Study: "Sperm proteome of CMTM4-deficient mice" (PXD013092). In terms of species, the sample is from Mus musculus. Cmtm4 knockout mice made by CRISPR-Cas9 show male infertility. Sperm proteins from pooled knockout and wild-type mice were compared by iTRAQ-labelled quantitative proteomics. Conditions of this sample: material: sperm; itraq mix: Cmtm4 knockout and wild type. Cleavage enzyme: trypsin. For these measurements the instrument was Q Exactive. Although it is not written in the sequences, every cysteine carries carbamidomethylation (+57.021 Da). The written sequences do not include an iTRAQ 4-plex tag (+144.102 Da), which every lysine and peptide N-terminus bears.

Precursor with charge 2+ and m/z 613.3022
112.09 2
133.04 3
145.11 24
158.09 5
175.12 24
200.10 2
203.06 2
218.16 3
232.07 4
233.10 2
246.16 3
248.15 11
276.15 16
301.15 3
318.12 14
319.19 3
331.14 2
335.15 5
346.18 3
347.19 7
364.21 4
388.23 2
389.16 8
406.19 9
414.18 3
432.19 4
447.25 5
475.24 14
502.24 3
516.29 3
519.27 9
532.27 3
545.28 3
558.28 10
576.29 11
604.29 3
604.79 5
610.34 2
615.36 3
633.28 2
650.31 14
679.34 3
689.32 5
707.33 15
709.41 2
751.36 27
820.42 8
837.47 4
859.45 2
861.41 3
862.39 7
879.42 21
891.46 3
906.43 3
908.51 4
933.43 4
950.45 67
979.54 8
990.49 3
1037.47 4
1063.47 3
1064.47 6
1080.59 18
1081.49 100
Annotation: 175.12 -> y(1), 335.15 -> y(2), 406.19 -> y(3), 519.27 -> y(4), 650.31 -> y(5), 751.36 -> y(6), 879.42 -> y(7), 950.45 -> y(8), 276.15 -> b(1), 347.19 -> b(2), 475.24 -> b(3), 576.29 -> b(4), 707.33 -> b(5), 820.42 -> b(6), 891.46 -> b(7), 158.09 -> y(1)-NH3, 318.12 -> y(2)-NH3, 389.16 -> y(3)-NH3, 502.24 -> y(4)-NH3, 633.28 -> y(5)-NH3, 861.41 -> y(7)-H2O, 862.39 -> y(7)-NH3, 933.43 -> y(8)-NH3, 558.28 -> b(4)-H2O, 689.32 -> b(5)-H2O, 248.15 -> a(1), 319.19 -> a(2), 447.25 -> a(3), 679.34 -> a(5), 604.29 -> precursor-H2O++, 604.79 -> precursor-NH3++, 200.10 -> internal AQ, 232.07 -> internal AC, 233.10 -> internal TM, 301.15 -> internal AQT, 346.18 -> internal TML, 432.19 -> internal AQTM, 112.09 -> R-NH3 immonium, 133.04 -> C(cam) immonium, 145.11 -> cleaved tag
Ranked matches: {"MAQTMLACR": "firm"}
Calculated monoisotopic mass: 1224.5899 Da; Backbone bonds with an ion: 8 of 8; Protein's organism: Mus musculus; Observed mass: 1224.590 Da